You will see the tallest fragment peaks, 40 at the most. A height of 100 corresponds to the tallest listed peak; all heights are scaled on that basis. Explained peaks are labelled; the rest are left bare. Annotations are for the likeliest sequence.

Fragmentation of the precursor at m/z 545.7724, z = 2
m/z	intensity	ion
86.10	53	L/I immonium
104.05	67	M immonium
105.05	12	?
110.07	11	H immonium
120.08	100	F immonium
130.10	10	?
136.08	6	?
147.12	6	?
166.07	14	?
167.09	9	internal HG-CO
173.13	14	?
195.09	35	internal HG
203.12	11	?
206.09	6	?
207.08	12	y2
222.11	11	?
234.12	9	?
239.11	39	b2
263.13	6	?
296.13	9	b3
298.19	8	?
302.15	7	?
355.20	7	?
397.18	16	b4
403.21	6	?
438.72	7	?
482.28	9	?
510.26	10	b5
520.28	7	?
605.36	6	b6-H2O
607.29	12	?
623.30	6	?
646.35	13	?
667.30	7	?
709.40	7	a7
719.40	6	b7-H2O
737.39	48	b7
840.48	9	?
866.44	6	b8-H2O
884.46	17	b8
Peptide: THGTLLNFMG
Probability: 0.99
Alternatives: -
Molecular formula: C48H75N13O14S
Calculated mass: 1089.5277 Da
Precursor mass error: +2.3 ppm
From protein: Amine oxidase (LOC725007, A0A7M7IS24)
Residues: 136-145
Precursor neutral mass: 1089.530 Da
Termini: one end was not made by the enzyme

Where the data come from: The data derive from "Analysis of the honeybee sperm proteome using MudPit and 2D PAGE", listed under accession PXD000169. The sample was prepared from Apis mellifera. Conditions of this sample: material: sperm; time: adult male, 2-3 weeks after emergence; method: MudPIT, strong cation exchange then C18, Agilent QTOF. Digestion was done with trypsin.